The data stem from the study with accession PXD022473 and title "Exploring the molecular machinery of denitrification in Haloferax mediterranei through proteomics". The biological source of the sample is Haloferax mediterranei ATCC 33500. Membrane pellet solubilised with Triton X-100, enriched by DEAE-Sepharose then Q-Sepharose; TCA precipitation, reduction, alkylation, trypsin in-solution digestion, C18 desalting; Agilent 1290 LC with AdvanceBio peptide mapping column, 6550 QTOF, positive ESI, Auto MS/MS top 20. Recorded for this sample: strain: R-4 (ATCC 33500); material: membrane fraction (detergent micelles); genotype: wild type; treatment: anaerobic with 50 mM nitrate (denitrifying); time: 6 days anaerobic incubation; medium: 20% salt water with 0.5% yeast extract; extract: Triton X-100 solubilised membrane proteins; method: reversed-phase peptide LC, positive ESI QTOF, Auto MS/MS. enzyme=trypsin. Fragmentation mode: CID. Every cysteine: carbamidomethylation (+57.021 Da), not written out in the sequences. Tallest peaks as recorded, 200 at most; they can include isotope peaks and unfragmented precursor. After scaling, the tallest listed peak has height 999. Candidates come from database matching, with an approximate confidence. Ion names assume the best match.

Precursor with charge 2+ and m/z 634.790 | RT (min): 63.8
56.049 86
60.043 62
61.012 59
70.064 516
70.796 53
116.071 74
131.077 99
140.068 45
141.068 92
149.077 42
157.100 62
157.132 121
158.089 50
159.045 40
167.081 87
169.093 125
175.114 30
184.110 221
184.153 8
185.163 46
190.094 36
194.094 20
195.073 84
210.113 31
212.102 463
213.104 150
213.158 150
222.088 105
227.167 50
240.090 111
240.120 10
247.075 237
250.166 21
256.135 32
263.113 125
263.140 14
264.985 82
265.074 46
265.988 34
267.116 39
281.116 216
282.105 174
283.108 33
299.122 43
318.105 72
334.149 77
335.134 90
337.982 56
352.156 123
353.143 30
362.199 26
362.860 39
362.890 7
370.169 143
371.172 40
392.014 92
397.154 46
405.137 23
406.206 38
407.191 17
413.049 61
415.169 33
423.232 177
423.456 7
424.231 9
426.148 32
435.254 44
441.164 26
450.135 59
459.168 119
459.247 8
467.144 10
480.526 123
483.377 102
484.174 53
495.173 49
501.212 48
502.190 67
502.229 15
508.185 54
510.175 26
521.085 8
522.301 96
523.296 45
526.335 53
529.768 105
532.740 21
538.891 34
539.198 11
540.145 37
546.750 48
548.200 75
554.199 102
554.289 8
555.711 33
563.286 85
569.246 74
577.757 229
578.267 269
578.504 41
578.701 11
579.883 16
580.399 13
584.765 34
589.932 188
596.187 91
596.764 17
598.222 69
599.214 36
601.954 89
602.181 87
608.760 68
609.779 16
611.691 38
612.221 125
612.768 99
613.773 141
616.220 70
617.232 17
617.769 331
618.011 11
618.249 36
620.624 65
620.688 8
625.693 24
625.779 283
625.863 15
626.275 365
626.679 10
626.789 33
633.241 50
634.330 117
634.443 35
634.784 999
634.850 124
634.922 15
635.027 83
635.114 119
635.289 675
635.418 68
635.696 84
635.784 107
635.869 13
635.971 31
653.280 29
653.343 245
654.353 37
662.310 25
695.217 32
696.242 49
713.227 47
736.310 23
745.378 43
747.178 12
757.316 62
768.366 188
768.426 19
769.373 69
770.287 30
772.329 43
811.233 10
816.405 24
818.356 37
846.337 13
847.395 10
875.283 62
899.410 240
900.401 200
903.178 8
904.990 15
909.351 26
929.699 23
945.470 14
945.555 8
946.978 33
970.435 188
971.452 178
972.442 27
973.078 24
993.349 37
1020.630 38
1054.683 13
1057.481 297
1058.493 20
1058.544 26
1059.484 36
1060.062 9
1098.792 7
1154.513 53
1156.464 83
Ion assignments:
* 423.23 = y3 +TFR
* 522.30 = y4 +V
* 653.34 = y5 +M
* 768.37 = y6 +D
* 899.41 = y7 +M
* 970.44 = y8 +A
* 1057.48 = y9 +S
* 1154.51 = y10 +P
* 577.76 = y10(2+)
* 212.10 = b2 +NP
* 370.17 = b4 +SA
* 501.21 = b5 +M
* 846.34 = b8 +DMV
* 158.09 = y1-NH3
* 406.21 = y3-NH3
* 569.25 = y10-NH3(2+)
* 194.09 = b2-H2O
* 195.07 = b2-NH3
* 282.11 = b3-NH3
* 352.16 = b4-H2O
* 353.14 = b4-NH3
* 484.17 = b5-NH3
* 598.22 = b6-H2O
* 599.21 = b6-NH3
* 184.11 = a2
* 625.78 = prec-H2O(2+)
* 626.28 = prec-NH3(2+)
* 634.78 = prec(2+)
* 70.06 = immonium P
* 213.10 = b2 13C
* 283.11 = b3-NH3 13C
* 371.17 = b4 13C
* 769.37 = y6 13C
* 1058.49 = y9 13C
Candidates:
- NPSAMDMVTFR | 99%
PTMs: none
Molecular formula: C53H85N15O17S2
Calculated mass: 1267.5689 Da
Backbone bonds with an ion: 8 of 10
Order not fixed by the main ion series: T9-R11